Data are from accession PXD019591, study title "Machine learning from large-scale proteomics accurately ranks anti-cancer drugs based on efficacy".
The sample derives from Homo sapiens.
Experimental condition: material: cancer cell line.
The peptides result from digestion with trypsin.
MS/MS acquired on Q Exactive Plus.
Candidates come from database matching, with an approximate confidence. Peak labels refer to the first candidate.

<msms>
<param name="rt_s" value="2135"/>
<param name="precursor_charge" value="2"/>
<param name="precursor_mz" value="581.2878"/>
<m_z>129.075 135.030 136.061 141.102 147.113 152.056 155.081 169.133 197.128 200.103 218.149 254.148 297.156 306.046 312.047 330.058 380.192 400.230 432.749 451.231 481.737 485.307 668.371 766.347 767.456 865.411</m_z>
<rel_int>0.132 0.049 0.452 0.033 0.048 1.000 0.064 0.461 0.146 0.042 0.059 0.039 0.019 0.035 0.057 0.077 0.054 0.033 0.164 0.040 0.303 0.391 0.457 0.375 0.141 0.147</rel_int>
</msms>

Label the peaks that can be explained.
147.113 [y1 +K], 218.149 [y2 +A], 485.307 [y5 +PGL], 766.347 [y8 +GGS(ph)], 865.411 [y9 +V], 481.737 [y10(2+) +P], 200.103 [b3 +AGA], 297.156 [b4 +P], 668.371 [y8-H3PO4], 432.749 [y10-H3PO4(2+)], 155.081 [int(PG)], 169.133 [int(PV-CO)], 197.128 [int(PV)], 254.148 [int(PVG)]

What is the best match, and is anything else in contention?
AGAPVGGS(ph)PGLAK
Probability correct: 0.99
Close rivals: n/a

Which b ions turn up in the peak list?
b3 and b4.

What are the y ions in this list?
y1, y2, y5, y8, y9 and y10.